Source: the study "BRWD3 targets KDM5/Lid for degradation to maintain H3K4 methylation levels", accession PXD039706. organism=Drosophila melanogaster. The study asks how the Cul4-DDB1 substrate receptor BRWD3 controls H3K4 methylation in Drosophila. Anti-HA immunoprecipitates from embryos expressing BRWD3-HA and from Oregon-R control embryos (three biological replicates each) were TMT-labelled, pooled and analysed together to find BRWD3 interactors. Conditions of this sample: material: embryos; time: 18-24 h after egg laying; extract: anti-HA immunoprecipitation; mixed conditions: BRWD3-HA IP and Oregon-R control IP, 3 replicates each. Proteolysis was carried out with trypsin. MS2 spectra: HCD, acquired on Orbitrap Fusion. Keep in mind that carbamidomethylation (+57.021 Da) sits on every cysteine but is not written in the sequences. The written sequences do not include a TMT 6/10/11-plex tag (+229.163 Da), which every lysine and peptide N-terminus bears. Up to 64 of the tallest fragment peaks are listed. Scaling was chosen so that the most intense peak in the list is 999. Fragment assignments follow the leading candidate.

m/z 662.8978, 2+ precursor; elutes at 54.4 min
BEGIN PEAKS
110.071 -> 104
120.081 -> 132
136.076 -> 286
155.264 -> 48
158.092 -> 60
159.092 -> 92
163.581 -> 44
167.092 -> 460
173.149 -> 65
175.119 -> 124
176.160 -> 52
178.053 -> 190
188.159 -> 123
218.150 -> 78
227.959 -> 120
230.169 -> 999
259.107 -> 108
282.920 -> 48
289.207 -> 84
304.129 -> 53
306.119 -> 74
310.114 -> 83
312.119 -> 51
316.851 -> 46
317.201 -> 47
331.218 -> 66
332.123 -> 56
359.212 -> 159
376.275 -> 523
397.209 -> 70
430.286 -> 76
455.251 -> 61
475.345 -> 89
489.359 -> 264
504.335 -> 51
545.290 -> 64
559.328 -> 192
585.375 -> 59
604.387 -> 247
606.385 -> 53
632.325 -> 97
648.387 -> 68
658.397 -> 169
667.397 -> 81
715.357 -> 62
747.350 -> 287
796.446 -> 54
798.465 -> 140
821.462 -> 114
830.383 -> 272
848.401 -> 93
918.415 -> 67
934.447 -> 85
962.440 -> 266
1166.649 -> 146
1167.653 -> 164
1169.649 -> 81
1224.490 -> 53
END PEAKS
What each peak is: Imm-Y (136.076) | intact tag (230.169) | a1 (289.207) | b1 (317.201) | y1 (376.275) | b2 (430.286) | y2 (504.335) | b3 (559.328) | b4 (658.397) | y3 (667.397) | b5 (821.462)
Leading candidate: SLEVYQK
Assignment confidence: 99%
Mods: only the fixed ones | Elemental formula: C55[13C]8H103N11[15N]2O17 | Monoisotopic mass: 1323.7804 Da | Cleavages seen: 6 of 6 | Source protein: Asparagine synthetase domain-containing protein CG17486 (CG17486, Q5LJP9) | Residues: 503-509 | Organism: Drosophila melanogaster | Observed mass: 1323.781 Da | Order taken from the database: none